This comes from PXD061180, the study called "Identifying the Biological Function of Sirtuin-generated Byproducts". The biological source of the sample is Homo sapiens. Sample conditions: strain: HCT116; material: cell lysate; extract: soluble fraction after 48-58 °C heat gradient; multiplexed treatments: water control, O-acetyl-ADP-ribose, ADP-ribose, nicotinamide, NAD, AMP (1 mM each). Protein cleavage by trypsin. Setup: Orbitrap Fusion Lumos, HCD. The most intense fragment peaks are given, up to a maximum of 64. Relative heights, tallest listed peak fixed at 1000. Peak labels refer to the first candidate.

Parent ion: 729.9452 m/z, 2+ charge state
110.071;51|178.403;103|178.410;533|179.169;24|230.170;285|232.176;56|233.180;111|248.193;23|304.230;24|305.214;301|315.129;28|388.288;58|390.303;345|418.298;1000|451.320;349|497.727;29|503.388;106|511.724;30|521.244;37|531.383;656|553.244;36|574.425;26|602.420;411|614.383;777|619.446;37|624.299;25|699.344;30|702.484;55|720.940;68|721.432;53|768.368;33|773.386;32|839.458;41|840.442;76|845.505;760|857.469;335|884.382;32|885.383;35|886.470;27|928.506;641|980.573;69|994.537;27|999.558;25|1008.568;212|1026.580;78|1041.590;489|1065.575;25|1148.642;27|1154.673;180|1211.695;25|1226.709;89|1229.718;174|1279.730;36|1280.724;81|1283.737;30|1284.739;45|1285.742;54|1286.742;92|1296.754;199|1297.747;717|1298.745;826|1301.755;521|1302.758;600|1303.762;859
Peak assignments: y1 +K(+304.21) = 451.320 | y2 +Y = 614.383 | y4 +QD = 857.469 | y5 +A = 928.506 | y6 +I = 1041.590 | b1 +(+304.21)-L = 418.298 | b2 +I = 531.383 | b3 +A = 602.420 | b5 +QD = 845.505 | b6 +Y = 1008.568 | y4-H2O = 839.458 | y4-NH3 = 840.442 | a1 = 390.303 | a2 = 503.388 | a3 = 574.425 | a6 = 980.573 | precursor-H2O++ = 720.940 | precursor-NH3++ = 721.432 | internal-AQD = 315.129 | intact tag = 305.214
Best match: (+304.21)-LIAQDYK(+304.21)
Match probability: 50%
Other possibilities: (+304.21)-LLAQDYK(+304.21) - 35%
Leucine and isoleucine cannot be told apart here.
Observed mass: 1457.876 Da